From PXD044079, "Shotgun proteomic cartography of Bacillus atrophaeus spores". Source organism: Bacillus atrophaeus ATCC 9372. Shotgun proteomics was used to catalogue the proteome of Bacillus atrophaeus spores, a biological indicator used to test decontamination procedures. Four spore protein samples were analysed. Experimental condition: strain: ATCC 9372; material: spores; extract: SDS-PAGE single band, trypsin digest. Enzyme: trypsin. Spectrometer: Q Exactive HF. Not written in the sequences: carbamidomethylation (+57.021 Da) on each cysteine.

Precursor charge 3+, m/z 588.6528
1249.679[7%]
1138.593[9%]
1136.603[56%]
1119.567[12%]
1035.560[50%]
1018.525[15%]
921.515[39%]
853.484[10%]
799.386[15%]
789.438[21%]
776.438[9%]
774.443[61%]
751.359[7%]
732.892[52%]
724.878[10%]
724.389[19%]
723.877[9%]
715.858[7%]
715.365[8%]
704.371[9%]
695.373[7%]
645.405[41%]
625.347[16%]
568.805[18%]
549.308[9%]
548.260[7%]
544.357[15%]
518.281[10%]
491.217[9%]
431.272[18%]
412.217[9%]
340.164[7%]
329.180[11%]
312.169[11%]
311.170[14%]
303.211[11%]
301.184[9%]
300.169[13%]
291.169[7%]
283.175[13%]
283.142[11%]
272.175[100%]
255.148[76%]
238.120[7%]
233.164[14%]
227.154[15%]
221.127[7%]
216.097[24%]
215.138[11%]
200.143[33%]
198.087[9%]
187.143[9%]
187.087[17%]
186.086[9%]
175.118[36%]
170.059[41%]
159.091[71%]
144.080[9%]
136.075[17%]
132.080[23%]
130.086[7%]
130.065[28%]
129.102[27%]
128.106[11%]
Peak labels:
  175.118 y1 +R
  303.211 y2 +K
  431.272 y3 +Q
  544.357 y4 +I
  645.405 y5 +T
  774.443 y6 +E
  921.515 y7 +F
  1035.560 y8 +N
  518.281 y8 2+
  1136.603 y9 +T
  568.805 y9 2+
  1249.679 y10 +L
  625.347 y10 2+
  704.371 y12 2+ +GT
  732.892 y13 2+ +G
  789.438 y14 2+ +L
  300.169 b2 +WL
  1018.525 y8-NH3
  695.373 y12-H2O 2+
  723.877 y13-H2O 2+
  724.389 y13-NH3 2+
  272.175 a2
  187.143 internal TL-CO
  198.087 internal TN-H2O
  215.138 internal TL
  216.097 internal TN
  311.170 internal LTN-H2O
  329.180 internal LTN
  159.091 immonium W
Top hit: WLGGTLTNFETIQKR [confident]
Modified residues: none | Formula: C80H126N22O23 | Calculated mass: 1762.9366 Da | Precursor error: -0.0 ppm | Intensity explained: 60% | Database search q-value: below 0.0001 | Source protein: Small ribosomal subunit protein uS2 (rpsB, A0ABM5LWD6) | Position in protein: 96-110 | Taxon: Bacillus atrophaeus | Neutral mass: 1762.937 Da | Order not fixed by the main ion series: G4-T5